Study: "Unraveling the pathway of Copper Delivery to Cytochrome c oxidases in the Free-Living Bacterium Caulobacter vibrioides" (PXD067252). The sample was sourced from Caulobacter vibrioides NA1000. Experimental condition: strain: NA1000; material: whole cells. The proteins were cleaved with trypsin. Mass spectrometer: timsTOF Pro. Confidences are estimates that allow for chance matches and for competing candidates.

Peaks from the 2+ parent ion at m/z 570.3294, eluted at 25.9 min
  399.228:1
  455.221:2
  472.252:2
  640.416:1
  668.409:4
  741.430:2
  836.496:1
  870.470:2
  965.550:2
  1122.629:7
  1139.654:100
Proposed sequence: RLEGLVPAER
Confidence: 0.90
Modified residues: none
Formula: C49H86N16O15
Calculated mass: 1138.6459 Da
Bonds covered: 5 of 9
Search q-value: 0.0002
From protein: NlpC/P60 family protein (CCNA_03031, A0A0H3CC60)
Order taken from the database: R1-L2, G4-V6, P7-A8
Peak annotations: 1139.654 (p) | 668.409 (b(6)) | 741.430 (y(7)) | 965.550 (b(9)) | 472.252 (y(4)) | 455.221 (y(4)-17) | 870.470 (y(8)) | 399.228 (b(3)) | 836.496 (b(8)) | 640.416 (a(6))